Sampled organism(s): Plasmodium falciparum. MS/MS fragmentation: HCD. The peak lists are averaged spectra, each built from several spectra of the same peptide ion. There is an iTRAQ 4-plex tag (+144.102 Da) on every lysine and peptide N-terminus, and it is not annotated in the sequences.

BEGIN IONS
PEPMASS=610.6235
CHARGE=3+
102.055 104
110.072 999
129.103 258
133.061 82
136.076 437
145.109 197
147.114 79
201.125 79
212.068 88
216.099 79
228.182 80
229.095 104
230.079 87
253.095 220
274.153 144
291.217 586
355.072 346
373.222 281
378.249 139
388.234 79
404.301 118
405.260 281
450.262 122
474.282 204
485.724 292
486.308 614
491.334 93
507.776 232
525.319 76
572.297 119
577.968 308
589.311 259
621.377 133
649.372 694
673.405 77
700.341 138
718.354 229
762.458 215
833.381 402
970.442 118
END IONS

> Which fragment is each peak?
| m/z | ion |
|---|---|
| 291.217 | y1 |
| 405.260 | y2 |
| 274.153 | b1 |
| 373.222 | b2 |
| 486.308 | b3 |
| 649.372 | b4 |
| 762.458 | b5 |
| 450.262 | b6^2 |
| 507.776 | b7^2 |
| 572.297 | b8^2 |
| 388.234 | y2-NH3 |
| 474.282 | y3-H3PO4 |
| 589.311 | y4-H3PO4 |
| 718.354 | y5-H3PO4 |
| 833.381 | y6-H3PO4 |
| 970.442 | y7-H3PO4 |
| 485.724 | y7-H3PO4^2 |
| 621.377 | a4 |
| 577.968 | precursor-H3PO4^3 |
| 253.095 | internal-HD |
| 102.055 | imm. E |
| 110.072 | imm. H |
| 136.076 | imm. Y |
| 145.109 | tag ion |

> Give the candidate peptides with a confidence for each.
EVIYIHDEDS(+79.97)NK
Confidence: confident, 99%

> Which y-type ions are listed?
y1 and y2.

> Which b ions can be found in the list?
b1, b2, b3, b4, b5, b6, b7 and b8.

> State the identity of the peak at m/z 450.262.
The peak at m/z 450.262 is b6^2: the first 6 residues (EVIYIH), charge 2+.